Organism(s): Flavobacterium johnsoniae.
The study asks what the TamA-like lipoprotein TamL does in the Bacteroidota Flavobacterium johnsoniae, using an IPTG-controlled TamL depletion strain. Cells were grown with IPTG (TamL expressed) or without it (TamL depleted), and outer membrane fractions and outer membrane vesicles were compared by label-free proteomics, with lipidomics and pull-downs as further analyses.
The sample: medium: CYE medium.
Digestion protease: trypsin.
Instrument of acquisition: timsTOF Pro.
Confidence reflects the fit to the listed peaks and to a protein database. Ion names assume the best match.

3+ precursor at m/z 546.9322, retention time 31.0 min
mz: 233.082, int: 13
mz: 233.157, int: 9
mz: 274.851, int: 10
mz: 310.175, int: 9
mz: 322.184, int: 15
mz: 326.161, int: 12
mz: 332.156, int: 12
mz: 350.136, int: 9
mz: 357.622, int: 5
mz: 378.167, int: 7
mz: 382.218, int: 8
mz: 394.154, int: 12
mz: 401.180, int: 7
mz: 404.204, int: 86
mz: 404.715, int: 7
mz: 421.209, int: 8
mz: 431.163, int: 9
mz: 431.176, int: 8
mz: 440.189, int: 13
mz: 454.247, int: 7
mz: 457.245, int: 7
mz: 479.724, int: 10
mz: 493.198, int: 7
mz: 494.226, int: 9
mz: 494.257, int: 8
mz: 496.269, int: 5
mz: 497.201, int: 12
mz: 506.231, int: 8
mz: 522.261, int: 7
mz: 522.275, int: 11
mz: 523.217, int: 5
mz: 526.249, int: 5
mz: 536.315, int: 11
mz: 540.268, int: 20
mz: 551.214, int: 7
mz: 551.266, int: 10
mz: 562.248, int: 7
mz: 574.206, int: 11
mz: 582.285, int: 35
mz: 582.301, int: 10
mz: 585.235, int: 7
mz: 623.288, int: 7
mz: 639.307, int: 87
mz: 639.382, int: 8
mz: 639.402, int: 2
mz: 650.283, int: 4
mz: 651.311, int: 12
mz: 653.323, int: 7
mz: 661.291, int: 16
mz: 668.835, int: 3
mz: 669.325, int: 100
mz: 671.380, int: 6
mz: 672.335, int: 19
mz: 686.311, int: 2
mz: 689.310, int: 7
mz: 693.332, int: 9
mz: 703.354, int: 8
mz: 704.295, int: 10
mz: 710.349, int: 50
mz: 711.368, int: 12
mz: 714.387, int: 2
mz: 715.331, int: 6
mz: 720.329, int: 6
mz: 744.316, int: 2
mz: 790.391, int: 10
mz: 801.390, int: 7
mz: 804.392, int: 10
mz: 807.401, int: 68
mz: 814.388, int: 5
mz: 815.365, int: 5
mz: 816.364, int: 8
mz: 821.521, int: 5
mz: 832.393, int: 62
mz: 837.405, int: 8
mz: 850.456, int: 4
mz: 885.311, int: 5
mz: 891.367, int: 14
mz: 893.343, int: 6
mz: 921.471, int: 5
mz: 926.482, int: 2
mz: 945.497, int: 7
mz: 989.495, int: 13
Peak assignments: y2 +YK = 310.175, y5 +SGQ = 582.285, y6 +G = 639.307, y7 +A = 710.349, y8 +P = 807.401, y8(2+) = 404.204, b5 = 669.325, b6 +Y = 832.393, y3-17 = 421.209, y7-17 = 693.332, b4-18 = 522.275, b5-18 = 651.311, b5-18(2+) = 326.161, b6-18 = 814.388, b6-17 = 815.365, a6 = 804.392, int FTE = 378.167
Likeliest peptide: KYFTEYPAGSGQYK
Est. probability: 90%
PTMs: none
Elemental formula: C77H107N17O23
Calculated mass: 1637.7726 Da
Intensity explained: 52%
Source protein: RagB/SusD domain protein (Fjoh_0404, A5FMX2)
Location: 299-312
Organism: Flavobacterium johnsoniae
Termini: one end was not made by the enzyme
Order taken from the database: K1-E5, S10-Q12, Y13-K14